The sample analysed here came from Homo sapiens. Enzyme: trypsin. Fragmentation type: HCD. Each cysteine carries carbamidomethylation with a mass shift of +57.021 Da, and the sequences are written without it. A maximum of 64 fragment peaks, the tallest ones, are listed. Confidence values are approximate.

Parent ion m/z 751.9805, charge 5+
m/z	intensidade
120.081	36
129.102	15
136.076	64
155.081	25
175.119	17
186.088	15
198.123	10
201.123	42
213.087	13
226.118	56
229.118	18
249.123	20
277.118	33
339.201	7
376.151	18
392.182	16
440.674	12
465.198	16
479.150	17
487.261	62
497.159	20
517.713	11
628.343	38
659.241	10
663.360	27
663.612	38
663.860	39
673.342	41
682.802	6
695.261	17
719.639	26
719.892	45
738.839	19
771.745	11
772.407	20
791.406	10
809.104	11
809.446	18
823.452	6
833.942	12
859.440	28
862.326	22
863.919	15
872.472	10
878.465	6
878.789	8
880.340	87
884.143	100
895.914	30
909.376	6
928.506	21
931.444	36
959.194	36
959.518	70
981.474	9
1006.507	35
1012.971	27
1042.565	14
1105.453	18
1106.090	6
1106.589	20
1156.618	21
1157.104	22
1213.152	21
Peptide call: EHDDPTGQPGAPQLTQNIPRGPAGSKVFSVWPSGAR at M+1 (prob. 90%)
Monoisotopic mass: 3753.8612 Da
Matched intensity: 49%
Bonds covered: 15 of 35
Protein match: Zinc finger protein 488 (ZNF488, Q96MN9)
Order not fixed by the main ion series: E1-D4, P5-T6, G7-Q8, P9-G10, P12-Q13, Q16-I18, P19-V27, P32-A35
Explained peaks:
884.143 y25³⁺
880.340 b8
487.261 y5
226.118 internal-QP
673.342 y6
120.081 imm F
1006.507 y9
859.440 y8
155.081 internal-PG
862.326 b8-H2O
928.506 y18²⁺
1156.618 y22²⁺
1213.152 y23²⁺
772.407 y7
497.159 b4
1106.589 y21²⁺ iso1
809.446 y23³⁺ iso1
1105.453 b11
695.261 b6
479.150 b4-H2O
175.119 y1
186.088 internal-GQ
213.087 internal-DP
440.674 b8²⁺
517.713 b10²⁺
809.104 y23³⁺
198.123 internal-QP-CO
339.201 internal-PQL
1106.090 y21²⁺